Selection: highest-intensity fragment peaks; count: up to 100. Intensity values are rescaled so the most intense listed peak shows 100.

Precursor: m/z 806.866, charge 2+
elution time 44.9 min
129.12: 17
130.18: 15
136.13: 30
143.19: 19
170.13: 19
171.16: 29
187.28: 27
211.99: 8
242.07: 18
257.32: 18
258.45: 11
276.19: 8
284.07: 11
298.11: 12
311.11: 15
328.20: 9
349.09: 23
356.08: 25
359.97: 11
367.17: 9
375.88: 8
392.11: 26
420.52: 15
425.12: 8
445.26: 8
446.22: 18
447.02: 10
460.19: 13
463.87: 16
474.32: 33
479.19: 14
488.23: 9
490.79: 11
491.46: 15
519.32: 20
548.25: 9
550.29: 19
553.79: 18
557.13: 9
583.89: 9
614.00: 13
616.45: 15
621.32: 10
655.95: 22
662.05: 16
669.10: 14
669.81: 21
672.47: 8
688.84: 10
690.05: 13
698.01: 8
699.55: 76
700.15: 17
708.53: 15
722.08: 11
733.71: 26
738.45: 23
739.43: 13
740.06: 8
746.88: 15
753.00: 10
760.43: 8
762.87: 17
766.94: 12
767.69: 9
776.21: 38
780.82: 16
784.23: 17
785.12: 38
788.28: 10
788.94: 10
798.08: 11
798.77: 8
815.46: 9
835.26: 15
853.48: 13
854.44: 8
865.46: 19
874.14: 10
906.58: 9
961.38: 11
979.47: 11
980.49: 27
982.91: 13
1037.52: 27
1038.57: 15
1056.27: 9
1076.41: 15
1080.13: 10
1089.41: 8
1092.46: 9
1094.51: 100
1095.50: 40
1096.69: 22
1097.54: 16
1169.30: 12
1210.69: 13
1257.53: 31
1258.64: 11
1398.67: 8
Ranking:
#1 VAANYGGN[Deamidated]DEAANAFK, 95%
Mods: deamidation on N8 | Formula: C69H101N19O26 | Theoretical neutral mass: 1611.7165 Da | Intensity explained: 31% | Cleavages seen: 10 of 15 | Precursor neutral mass: 1611.717 Da | Order not fixed by the main ion series: V1-A2, D9-E10, N13-K16
Peak labels: 479.19 -> y4, 550.29 -> y5, 621.32 -> y6, 865.46 -> y8, 980.49 -> y9, 490.79 -> y9^2+, 1037.52 -> y10, 1094.51 -> y11, 1257.53 -> y12, 722.08 -> y14^2+, 171.16 -> b2, 242.07 -> b3, 356.08 -> b4, 519.32 -> b5, 129.12 -> y1-H2O, 276.19 -> y2-H2O, 143.19 -> a2, 328.20 -> a4, 798.08 -> p-H2O^2+, 136.13 -> immonium Y, 1038.57 -> y10 isotope, 1095.50 -> y11 isotope, 1258.64 -> y12 isotope

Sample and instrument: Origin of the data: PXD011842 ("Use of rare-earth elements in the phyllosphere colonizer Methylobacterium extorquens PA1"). The sample originates from Methylorubrum extorquens PA1. Sample conditions: strain: PA1; material: bacterial cells. The protein sample was treated with trypsin for digestion. Spectra from Orbitrap Fusion, fragmentation method HCD. Fragment tolerance: 0.5 m/z.